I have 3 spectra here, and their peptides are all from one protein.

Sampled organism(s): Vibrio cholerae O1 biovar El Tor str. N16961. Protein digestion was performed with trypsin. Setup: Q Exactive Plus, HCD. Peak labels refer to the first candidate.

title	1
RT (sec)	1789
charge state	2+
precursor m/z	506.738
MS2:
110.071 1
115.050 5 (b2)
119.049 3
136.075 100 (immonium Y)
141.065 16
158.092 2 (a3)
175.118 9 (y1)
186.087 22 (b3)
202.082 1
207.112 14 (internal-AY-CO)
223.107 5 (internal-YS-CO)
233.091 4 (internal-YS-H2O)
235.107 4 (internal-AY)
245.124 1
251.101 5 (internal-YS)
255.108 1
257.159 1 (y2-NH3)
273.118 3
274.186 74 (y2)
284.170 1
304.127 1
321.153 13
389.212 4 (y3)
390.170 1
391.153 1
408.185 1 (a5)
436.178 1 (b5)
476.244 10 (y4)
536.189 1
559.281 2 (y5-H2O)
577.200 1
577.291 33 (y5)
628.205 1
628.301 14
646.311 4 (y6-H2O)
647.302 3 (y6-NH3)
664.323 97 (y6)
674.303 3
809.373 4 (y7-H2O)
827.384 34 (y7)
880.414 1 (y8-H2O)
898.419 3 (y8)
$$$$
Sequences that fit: {"GGAYSTSDVR": "confident, 99%"}

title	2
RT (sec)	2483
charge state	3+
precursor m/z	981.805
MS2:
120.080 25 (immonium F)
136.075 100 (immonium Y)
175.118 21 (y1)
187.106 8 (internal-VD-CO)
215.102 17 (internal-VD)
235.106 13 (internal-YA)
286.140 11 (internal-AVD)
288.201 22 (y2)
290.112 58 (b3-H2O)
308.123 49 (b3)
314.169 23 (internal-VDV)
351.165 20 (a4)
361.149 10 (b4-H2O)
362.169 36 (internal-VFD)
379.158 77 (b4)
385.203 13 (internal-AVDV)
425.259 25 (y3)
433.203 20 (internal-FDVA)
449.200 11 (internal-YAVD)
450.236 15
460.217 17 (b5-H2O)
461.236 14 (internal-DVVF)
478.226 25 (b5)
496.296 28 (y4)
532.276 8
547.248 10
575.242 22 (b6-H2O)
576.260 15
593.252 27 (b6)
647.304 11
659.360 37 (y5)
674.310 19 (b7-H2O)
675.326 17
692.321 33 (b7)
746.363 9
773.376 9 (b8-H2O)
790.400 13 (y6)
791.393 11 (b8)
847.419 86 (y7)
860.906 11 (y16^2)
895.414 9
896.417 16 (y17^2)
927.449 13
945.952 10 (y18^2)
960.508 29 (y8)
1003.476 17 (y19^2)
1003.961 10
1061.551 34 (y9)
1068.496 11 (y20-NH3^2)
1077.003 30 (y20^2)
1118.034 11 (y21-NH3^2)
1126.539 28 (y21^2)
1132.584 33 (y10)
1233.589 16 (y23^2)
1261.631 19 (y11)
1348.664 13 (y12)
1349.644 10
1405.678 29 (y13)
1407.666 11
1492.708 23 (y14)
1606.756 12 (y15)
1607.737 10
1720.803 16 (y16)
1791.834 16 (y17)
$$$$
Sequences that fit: {"GSYAVDVVFDVANNSGSEATLGMYAHLR": "confident, 99%"}

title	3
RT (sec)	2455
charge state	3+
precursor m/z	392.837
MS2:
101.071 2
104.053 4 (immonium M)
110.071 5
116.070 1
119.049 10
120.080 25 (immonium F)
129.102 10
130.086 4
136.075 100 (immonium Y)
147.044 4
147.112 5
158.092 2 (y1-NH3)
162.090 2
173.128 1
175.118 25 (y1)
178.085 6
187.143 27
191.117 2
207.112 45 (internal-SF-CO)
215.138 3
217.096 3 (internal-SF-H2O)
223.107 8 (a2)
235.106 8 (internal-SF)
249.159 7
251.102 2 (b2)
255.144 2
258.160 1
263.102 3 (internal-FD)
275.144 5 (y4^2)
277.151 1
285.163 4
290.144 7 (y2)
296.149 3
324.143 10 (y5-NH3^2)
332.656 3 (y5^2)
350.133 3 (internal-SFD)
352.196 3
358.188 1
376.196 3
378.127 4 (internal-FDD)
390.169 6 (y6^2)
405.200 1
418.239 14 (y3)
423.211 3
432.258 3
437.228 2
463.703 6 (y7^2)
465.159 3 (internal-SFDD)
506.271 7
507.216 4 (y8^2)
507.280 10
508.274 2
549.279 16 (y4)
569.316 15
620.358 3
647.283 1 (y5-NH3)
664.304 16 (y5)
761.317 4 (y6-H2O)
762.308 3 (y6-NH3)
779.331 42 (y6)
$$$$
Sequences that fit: {"YSFDDMKDR": "confident, 99%"}

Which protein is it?
Membrane protein insertase YidC (yidC, Q9KVY4).

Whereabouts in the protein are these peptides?
GSYAVDVVFDVANNSGSEATLGMYAHLR (174-201), GGAYSTSDVR (218-227), YSFDDMKDR (231-239).

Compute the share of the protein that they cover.
In residues: 47 of 541, or 9%.